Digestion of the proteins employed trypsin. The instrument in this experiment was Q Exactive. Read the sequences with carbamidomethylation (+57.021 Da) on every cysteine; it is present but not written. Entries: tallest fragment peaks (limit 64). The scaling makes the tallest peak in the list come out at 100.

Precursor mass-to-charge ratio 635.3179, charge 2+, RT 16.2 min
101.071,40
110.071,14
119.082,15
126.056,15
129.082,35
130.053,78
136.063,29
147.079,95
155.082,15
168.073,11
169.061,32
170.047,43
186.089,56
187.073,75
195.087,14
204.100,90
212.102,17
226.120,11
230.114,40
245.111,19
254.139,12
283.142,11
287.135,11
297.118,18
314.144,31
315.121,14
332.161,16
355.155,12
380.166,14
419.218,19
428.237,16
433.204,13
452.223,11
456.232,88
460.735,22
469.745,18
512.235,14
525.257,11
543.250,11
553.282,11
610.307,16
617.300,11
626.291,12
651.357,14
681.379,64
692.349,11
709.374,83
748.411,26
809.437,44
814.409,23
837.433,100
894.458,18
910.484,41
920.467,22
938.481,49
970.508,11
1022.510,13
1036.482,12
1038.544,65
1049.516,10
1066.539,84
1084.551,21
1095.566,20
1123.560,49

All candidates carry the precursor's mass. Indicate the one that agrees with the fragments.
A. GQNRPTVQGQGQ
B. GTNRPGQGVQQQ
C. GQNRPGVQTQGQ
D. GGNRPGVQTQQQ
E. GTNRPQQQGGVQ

C: GQNRPGVQTQGQ.

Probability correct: 0.99
Interpreted peaks: 101.071 imm Q; 147.079 y1; 155.082 internal PG; 169.061 b2-NH3; 186.089 b2; 187.073 y2-NH3; 204.100 y2; 212.102 internal QT-H2O; 230.114 internal QT; 287.135 internal TQG; 314.144 y3-H2O; 332.161 y3; 419.218 b8 2+; 428.237 a4; 433.204 y4; 456.232 b4; 460.735 b9-H2O 2+; 469.745 b9 2+; 525.257 b10-NH3 2+; 543.250 y5-H2O; 553.282 b5; 610.307 b6; 681.379 a7; 692.349 b7-NH3; 709.374 b7; 809.437 a8; 814.409 y8; 837.433 b8; 910.484 a9; 920.467 b9-H2O; 938.481 b9; 970.508 y9; 1038.544 a10; 1049.516 b10-NH3; 1066.539 b10; 1084.551 y10; 1095.566 a11; 1123.560 b11